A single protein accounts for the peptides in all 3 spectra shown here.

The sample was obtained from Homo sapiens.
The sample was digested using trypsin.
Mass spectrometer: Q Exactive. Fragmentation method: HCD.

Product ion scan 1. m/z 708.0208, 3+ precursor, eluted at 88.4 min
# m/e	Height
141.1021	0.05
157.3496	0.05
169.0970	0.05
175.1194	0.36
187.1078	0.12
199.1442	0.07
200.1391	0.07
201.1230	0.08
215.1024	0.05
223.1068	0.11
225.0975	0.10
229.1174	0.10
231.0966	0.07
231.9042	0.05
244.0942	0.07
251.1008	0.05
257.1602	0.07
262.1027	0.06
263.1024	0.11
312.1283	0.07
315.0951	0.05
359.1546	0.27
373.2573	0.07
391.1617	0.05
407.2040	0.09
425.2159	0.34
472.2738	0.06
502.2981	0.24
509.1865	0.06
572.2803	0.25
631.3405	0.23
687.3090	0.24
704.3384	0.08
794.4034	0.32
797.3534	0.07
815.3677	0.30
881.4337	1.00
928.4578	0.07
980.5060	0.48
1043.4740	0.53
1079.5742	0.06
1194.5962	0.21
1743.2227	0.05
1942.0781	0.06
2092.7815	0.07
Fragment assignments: y1 +R 175.1194; y3 +VV 373.2573; y4 +E 502.2981; y5 +E 631.3405; y6 +Y 794.4034; y7 +S 881.4337; y8 +V 980.5060; y9 +V 1079.5742; y10 +D 1194.5962; b2 +HS 225.0975; b3 +S 312.1283; b4 +I 425.2159; b5 +F 572.2803; b6 +D 687.3090; b7 +Q 815.3677; b8 +L 928.4578; b9 +D 1043.4740; y2-NH3 257.1602; b4-H2O 407.2040; b7-H2O 797.3534; internal VS-H2O 169.0970; internal VS 187.1078; internal VV 199.1442; internal SI 201.1230; internal DV 215.1024; internal SY-CO 223.1068; internal LD 229.1174; internal DQ 244.0942; internal SY 251.1008; internal FD 263.1024; internal FDQ 391.1617; internal SYEE 509.1865
Candidates, best first: {"HSSIFDQLDVVSYEEVVR": 0.99}

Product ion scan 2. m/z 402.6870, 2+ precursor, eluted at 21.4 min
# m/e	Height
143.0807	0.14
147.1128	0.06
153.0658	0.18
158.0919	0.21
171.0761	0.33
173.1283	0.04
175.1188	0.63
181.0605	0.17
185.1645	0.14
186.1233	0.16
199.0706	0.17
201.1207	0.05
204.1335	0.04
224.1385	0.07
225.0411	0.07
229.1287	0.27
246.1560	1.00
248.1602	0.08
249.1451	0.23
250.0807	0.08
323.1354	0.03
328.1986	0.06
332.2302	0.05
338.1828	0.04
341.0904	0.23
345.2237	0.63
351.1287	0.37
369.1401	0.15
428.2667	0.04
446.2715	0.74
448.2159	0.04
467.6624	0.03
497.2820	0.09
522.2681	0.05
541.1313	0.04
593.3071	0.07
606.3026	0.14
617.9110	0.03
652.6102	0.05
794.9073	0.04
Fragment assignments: y1 +R 175.1188; y2 +A 246.1560; y3 +V 345.2237; y4 +T 446.2715; y5 +C(cam) 606.3026; b2 +(pyro)-QS 199.0706; y1-NH3 158.0919; y2-NH3 229.1287; y3-NH3 328.1986; b2-H2O 181.0605; b3-H2O 341.0904; a2 171.0761
Candidates, best first: {"(pyro)-QSC(cam)TVAR": 0.99}

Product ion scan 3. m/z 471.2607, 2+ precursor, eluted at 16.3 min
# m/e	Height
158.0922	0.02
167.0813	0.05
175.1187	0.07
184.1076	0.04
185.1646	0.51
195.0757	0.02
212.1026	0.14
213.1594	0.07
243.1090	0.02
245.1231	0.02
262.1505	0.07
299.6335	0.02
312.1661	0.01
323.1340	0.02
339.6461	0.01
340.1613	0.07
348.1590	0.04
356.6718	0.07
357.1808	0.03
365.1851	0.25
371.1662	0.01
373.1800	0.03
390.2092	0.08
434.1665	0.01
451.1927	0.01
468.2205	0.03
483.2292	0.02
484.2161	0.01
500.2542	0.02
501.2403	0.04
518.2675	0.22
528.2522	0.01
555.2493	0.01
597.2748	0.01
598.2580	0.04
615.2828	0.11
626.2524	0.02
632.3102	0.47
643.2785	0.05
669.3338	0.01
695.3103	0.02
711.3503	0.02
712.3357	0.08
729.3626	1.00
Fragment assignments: y1 +R 175.1187; y2 +S 262.1505; y3 +Q 390.2092; y4 +Q 518.2675; y5 +N 632.3102; y6 +P 729.3626; y6^2 365.1851; b2 +VI 213.1594; y1-NH3 158.0922; y2-NH3 245.1231; y3-NH3 373.1800; y4-H2O 500.2542; y4-NH3 501.2403; y5-NH3 615.2828; y6-H2O 711.3503; y6-NH3 712.3357; y6-NH3^2 356.6718; a2 185.1646; internal PN-CO 184.1076; internal PN 212.1026; internal NQ 243.1090; internal PNQ 340.1613; internal NQQ 371.1662; internal PNQQ 468.2205; internal PNQQS 555.2493
Candidates, best first: {"VIPNQQSR": 0.99}

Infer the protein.
55 kDa erythrocyte membrane protein (MPP1, Q00013).

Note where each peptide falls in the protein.
QSCTVAR (92-98), VIPNQQSR (148-155), HSSIFDQLDVVSYEEVVR (259-276).

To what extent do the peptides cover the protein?
They account for 33 of the protein's 466 residues (7%).